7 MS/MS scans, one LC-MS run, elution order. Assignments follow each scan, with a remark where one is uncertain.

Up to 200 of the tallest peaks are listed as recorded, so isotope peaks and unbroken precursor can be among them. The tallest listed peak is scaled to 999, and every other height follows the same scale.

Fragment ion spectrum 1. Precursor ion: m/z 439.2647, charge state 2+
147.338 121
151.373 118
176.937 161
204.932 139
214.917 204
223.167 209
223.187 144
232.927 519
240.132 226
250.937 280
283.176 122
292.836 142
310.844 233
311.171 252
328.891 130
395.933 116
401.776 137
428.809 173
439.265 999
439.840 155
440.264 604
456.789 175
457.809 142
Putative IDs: unassigned

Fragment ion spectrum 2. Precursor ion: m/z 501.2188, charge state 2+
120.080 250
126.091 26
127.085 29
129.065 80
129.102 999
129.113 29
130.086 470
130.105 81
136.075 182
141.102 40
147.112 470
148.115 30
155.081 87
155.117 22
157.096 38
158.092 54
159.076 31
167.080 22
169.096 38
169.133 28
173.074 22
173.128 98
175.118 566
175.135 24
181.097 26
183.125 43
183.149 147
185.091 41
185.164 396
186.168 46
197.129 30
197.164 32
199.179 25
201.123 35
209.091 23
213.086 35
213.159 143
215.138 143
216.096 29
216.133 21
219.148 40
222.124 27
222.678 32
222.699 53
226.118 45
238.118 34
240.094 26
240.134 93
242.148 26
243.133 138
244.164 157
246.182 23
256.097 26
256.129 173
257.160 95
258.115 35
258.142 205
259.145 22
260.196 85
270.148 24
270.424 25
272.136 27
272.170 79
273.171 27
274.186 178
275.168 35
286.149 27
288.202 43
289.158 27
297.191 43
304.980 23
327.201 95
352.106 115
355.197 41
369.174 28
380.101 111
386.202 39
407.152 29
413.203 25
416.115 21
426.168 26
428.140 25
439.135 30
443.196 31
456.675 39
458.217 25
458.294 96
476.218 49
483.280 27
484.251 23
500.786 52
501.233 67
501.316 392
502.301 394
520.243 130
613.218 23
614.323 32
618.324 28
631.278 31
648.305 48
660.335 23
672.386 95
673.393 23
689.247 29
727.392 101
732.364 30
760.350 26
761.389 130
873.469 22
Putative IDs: no reliable match

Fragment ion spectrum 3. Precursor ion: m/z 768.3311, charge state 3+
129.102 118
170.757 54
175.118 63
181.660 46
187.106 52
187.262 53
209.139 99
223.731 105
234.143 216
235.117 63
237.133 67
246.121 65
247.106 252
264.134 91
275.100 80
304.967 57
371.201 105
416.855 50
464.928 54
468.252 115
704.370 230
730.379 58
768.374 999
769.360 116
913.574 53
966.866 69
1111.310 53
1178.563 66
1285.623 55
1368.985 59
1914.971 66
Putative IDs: not identified

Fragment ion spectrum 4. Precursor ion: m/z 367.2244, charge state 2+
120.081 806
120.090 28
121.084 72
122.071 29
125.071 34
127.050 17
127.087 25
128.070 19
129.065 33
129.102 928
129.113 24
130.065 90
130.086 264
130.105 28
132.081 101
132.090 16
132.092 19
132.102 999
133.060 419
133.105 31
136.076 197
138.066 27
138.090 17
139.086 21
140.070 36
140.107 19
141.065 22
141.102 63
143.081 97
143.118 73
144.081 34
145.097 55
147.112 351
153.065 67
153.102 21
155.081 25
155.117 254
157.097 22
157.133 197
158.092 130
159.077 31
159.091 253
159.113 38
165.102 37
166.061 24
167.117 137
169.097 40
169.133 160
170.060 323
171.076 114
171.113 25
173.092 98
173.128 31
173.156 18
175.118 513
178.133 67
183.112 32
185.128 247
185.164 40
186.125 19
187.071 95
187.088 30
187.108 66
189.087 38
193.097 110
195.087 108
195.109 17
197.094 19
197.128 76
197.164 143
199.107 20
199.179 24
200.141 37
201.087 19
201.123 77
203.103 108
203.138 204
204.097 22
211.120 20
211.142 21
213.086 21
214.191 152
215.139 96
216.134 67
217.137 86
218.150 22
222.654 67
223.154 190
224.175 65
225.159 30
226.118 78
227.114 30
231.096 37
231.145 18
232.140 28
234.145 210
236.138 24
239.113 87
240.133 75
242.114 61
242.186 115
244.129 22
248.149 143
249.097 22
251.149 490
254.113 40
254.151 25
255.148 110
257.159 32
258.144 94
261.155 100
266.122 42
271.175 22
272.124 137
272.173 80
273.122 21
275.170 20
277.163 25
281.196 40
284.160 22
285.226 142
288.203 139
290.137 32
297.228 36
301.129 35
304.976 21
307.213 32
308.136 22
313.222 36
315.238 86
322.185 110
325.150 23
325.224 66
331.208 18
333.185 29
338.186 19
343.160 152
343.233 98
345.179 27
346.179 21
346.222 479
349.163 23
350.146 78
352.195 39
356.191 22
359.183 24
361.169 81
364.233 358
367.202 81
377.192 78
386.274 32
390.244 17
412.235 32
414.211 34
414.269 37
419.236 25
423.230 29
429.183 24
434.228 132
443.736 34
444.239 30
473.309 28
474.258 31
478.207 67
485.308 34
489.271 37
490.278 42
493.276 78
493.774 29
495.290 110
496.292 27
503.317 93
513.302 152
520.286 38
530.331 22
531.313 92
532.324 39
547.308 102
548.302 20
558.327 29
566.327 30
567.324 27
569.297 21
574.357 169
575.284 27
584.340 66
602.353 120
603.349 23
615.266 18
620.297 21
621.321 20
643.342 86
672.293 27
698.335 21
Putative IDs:
#1 KITSTAL - less likely, 25%
Identified fragments: 132.10 (y1+) | 185.13 (y2-H2O+) | 203.14 (y2+) | 574.36 (a6+) | 513.30 (b5-H2O+) | 214.19 (a2+) | 602.35 (b6+) | 242.19 (b2+) | 343.23 (b3+) | 503.32 (a5+) | 531.31 (b5+) | 315.24 (a3+) | 584.34 (b6-H2O+) | 325.22 (b3-H2O+) | 224.18 (b2-H2O+) | 474.26 (y5-H2O+) | 133.11 (y1+ isotope) | 225.16 (b2-NH3+)

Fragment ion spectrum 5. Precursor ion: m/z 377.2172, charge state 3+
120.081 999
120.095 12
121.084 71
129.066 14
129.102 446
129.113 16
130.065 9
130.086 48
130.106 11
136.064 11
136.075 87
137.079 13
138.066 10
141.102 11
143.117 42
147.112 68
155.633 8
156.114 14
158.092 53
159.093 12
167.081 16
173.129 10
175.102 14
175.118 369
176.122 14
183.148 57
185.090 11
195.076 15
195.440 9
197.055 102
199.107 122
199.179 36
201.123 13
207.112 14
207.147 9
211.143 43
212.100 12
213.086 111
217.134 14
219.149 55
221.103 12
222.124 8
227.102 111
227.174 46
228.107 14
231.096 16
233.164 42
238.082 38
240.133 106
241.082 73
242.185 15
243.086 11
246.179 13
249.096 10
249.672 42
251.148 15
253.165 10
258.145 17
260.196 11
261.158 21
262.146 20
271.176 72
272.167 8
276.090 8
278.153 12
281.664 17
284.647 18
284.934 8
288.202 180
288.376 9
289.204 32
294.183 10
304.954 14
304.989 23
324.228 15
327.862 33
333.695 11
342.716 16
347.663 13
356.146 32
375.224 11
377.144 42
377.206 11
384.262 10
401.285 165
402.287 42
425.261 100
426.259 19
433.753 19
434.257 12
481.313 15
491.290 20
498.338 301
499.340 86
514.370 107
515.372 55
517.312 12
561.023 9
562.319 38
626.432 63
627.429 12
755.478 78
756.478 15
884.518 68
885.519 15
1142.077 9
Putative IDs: no confident match

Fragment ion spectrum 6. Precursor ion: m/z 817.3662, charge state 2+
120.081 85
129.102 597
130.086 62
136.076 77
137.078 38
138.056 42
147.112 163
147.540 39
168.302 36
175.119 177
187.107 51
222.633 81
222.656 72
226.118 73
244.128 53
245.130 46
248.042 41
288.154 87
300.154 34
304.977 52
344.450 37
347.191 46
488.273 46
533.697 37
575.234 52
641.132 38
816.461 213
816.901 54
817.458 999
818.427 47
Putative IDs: no reliable match

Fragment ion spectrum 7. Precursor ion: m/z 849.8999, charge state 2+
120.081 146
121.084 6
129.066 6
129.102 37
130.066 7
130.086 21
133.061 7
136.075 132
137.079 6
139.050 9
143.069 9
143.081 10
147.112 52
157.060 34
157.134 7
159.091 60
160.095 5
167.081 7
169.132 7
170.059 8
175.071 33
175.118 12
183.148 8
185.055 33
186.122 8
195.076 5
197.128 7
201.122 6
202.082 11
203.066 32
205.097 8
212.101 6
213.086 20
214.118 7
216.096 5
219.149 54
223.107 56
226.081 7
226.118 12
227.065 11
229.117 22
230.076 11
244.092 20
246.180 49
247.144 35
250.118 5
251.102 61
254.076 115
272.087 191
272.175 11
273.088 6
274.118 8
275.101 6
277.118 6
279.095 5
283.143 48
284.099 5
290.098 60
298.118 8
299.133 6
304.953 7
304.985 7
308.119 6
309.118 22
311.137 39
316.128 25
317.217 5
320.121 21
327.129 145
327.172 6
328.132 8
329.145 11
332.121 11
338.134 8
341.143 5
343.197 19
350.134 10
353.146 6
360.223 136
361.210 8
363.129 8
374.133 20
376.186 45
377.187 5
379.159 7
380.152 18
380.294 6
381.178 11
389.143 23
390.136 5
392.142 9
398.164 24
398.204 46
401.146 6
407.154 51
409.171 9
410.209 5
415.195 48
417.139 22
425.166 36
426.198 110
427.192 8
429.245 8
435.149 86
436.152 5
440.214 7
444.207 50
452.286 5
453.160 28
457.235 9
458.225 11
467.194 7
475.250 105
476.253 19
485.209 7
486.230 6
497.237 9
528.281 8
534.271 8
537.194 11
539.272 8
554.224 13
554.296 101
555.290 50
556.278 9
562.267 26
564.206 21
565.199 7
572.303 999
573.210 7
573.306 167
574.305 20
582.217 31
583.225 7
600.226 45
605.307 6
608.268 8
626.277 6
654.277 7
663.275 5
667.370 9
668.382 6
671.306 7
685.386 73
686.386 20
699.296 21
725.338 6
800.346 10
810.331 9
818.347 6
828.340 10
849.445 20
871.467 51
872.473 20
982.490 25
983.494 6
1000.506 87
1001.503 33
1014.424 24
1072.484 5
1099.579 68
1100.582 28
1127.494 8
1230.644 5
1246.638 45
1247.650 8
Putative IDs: no peptide assigned

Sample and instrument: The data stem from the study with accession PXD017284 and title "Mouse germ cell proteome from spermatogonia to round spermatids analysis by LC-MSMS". Biological source: Mus musculus. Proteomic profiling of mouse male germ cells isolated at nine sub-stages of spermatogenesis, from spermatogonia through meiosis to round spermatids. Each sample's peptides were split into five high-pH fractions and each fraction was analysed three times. Experimental condition: material: male germ cells; fraction: fraction 2. Digest: trypsin. The mass spectrometer used was Q Exactive HF, with HCD as the fragmentation method.